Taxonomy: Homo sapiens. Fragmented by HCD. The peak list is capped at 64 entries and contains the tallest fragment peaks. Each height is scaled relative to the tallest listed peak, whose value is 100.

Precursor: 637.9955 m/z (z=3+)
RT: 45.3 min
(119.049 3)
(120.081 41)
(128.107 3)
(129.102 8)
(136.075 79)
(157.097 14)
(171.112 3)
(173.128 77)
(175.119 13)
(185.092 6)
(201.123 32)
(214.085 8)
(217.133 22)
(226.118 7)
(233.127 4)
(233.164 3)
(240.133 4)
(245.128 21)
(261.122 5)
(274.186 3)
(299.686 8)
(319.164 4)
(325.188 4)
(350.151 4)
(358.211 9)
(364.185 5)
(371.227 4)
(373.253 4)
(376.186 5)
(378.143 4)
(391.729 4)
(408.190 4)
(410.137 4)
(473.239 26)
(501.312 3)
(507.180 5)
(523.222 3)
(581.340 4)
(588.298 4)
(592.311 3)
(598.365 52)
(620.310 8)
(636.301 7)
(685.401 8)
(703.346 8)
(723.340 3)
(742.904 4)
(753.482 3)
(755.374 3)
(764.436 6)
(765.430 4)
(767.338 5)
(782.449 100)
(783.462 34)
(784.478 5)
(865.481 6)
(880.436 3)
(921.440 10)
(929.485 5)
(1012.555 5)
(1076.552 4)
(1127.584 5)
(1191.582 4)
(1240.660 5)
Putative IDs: {"SIYPFLDFM[+15.9949]PSPQVVR": 0.99}
Modifications: oxidation on M9; Formula: C90H134N20O24S; Theoretical neutral mass: 1910.9601 Da; Protein match: Biotinidase (BTD, P43251); Residues: 124-139; Species: Homo sapiens; Measured neutral mass: 1910.965 Da
Matched peaks: 175.119 y1; 274.186 y2; 373.253 y3; 501.312 y4; 598.365 y5; 299.686 y5^2; 685.401 y6; 782.449 y7; 391.729 y7^2; 929.485 y8; 1076.552 y9; 1191.582 y10; 201.123 b2; 364.185 b3; 581.340 y5-17; 764.436 y7-18; 765.430 y7-17; 865.481 y8-64; 1012.555 y9-64; 1127.584 y10-64; 1240.660 y11-64; 173.128 a2; 157.097 int. PS-28; 185.092 int. PS; 217.133 int. PF-28; 226.118 int. PQ; 233.127 int. YP-28; 245.128 int. PF; 261.122 int. YP; 325.188 int. PQV; 358.211 int. PFL; 376.186 int. FLD; 408.190 int. YPF; 410.137 int. DFM[+15.9949]; 473.239 int. PFLD; 523.222 int. LDFM[+15.9949]; 620.310 int. PFLDF; 767.338 int. PFLDFM[+15.9949]; 120.081 Imm-F; 136.075 Imm-Y